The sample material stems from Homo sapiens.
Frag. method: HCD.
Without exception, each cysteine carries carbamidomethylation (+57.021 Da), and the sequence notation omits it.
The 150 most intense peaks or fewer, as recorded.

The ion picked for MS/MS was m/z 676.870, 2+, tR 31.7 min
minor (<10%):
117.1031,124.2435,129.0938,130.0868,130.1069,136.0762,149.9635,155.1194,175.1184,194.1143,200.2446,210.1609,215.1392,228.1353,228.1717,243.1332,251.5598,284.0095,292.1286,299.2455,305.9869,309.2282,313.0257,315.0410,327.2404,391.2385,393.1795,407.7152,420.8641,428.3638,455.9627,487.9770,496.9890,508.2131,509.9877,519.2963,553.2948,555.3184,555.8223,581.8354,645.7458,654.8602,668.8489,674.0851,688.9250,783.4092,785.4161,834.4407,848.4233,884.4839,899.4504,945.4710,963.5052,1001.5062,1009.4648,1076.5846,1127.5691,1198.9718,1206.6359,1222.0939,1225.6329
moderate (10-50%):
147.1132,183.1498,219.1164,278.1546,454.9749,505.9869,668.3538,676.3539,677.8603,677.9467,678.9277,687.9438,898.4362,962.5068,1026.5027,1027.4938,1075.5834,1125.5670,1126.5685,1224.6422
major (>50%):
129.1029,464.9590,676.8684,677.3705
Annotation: 147.1132 y1 +K, 278.1546 y2 +M, 391.2385 y3 +I, 519.2963 y4 +Q, 783.4092 y6 +TY, 898.4362 y7 +D, 1026.5027 y8 +Q, 1125.5670 y9 +V, 1224.6422 y10 +V, 228.1717 b2 +KV, 327.2404 b3 +V, 834.4407 b7, 962.5068 b8 +Q, 1075.5834 b9 +I, 1206.6359 b10 +M, 129.1029 y1-H2O, 130.0868 y1-NH3, 1009.4648 y8-NH3, 210.1609 b2-H2O, 309.2282 b3-H2O, 553.2948 b5-NH3, 945.4710 b8-NH3, 299.2455 a3, 668.3538 precursor-NH3^2, 676.8684 precursor^2, 228.1353 int(VQ), 292.1286 int(YQ), 393.1795 int(TYQ), 136.0762 imm(Y), 130.1069 y1-H2O iso1, 677.3705 precursor^2 iso1, 963.5052 b8 iso1, 1076.5846 b9 iso1, 1126.5685 y9 iso1, 1127.5691 y9 iso2
Top hit: KVVQDTYQIMK
Match confidence: 99%
PTMs: none
Calculated monoisotopic mass: 1351.7170 Da
Taxon: Homo sapiens
Residues whose order the peaks leave open: T6-Y7